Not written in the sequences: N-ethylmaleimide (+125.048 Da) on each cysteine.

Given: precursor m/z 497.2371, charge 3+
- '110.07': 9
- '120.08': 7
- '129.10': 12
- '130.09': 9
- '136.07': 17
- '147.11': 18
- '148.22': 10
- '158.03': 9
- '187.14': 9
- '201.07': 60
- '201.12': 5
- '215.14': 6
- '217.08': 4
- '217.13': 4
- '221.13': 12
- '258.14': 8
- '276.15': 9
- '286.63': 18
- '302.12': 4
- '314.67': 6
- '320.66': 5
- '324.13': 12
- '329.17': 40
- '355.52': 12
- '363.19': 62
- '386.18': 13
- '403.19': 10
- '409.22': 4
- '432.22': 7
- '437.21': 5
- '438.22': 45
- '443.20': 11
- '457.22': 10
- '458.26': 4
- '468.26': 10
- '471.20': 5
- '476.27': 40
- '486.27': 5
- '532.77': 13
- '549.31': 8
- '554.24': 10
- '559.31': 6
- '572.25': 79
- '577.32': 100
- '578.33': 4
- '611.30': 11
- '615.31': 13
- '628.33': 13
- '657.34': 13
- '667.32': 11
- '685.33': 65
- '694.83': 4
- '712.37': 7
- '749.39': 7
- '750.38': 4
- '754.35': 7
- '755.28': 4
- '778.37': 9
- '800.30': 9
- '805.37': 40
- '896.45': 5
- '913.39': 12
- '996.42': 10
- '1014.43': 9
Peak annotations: y1 (147.11), y2 (276.15), y3 (363.19), y4 (476.27), y5 (577.32), y6 (805.37), y6^2 (403.19), y11^2 (694.83), b3 (386.18), b4 (457.22), b5 (572.25), b5^2 (286.63), b6 (685.33), b7 (913.39), b8 (1014.43), y1-H2O (129.10), y1-NH3 (130.09), y2-H2O (258.14), y4-H2O (458.26), y5-H2O (559.31), b5-H2O (554.24), b6-H2O (667.32), b8-H2O (996.42), a2 (221.13), a6 (657.34), internal-TL-CO (187.14), internal-LS (201.12), internal-TL (215.14), internal-SE (217.08), internal-HAD (324.13), internal-HADI (437.21), internal-FHAD (471.20), imm. H (110.07), imm. F (120.08)
Leading candidate: TFHADICTLSEK
Estimated confidence: very strong
Chemical formula: C65H100N16O22S | Bond coverage: 10 of 11 | Source protein: Albumin (ALB, P02768) | Residues: 532-543 | Organism: Homo sapiens | Neutral mass: 1488.689 Da

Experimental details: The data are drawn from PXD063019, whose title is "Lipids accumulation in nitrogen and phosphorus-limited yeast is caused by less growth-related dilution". Organisms in this study: Yarrowia lipolytica and Rhodotorula toruloides. Conditions of this sample: strain: IFO0880; material: cells; method: label-free data-dependent acquisition, Orbitrap Fusion Lumos. Cleavage enzyme: trypsin. Frag. method: HCD.